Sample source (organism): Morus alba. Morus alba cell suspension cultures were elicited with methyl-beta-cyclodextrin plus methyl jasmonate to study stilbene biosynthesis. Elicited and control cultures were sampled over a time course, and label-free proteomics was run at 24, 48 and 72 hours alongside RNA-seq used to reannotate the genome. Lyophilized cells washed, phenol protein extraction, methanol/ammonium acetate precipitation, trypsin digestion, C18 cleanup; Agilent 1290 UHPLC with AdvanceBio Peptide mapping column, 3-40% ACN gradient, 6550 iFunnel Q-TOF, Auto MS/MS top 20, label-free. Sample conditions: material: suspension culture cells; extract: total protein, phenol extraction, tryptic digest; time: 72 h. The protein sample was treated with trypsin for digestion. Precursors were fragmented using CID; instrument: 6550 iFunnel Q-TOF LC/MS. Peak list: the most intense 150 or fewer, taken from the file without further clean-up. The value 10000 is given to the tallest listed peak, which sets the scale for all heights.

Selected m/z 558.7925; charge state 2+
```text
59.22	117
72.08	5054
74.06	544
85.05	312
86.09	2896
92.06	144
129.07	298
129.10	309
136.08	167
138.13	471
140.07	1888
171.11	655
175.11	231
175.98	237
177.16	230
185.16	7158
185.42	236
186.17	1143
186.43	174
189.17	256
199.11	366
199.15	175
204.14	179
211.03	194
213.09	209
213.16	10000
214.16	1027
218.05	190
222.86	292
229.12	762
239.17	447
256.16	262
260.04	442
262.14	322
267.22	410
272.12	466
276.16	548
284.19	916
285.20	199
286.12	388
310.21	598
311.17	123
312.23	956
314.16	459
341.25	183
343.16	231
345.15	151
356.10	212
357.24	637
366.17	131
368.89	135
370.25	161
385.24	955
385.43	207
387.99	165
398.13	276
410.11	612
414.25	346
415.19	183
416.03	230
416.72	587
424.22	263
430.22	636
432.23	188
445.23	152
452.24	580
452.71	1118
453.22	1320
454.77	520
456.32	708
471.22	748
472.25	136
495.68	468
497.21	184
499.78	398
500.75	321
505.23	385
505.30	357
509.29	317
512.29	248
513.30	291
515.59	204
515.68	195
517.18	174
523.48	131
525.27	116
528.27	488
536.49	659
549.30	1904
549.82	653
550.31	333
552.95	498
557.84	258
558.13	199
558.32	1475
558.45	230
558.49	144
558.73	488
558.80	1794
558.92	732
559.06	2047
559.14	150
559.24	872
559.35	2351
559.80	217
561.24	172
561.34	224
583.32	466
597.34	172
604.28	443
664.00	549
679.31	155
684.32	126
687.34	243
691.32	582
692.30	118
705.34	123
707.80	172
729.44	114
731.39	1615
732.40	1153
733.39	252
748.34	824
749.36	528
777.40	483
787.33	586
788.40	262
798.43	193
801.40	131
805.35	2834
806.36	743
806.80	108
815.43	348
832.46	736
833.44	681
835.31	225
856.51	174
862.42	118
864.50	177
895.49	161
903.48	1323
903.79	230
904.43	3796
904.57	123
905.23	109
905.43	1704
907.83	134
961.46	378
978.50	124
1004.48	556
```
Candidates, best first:
1. IVVGGSENWR (90%)
Explained intensity: 41%
Bond coverage: 5 of 9
From protein: Phytocyanin domain-containing protein (L484_027572, W9S6D2)
Location: 70-79
Order not fixed by the main ion series: I1-V2, E7-R10
Annotation:
604.28	y4+
691.32	y5+
748.34	y6+
805.35	y7+
904.43	y8+
452.71	y8++
213.16	b2+
312.23	b3+
513.30	b6+
185.16	a2+
256.16	int VVG
72.08	imm. V
86.09	imm. L/I
186.17	a2+ isotope
806.36	y7+ isotope
905.43	y8+ isotope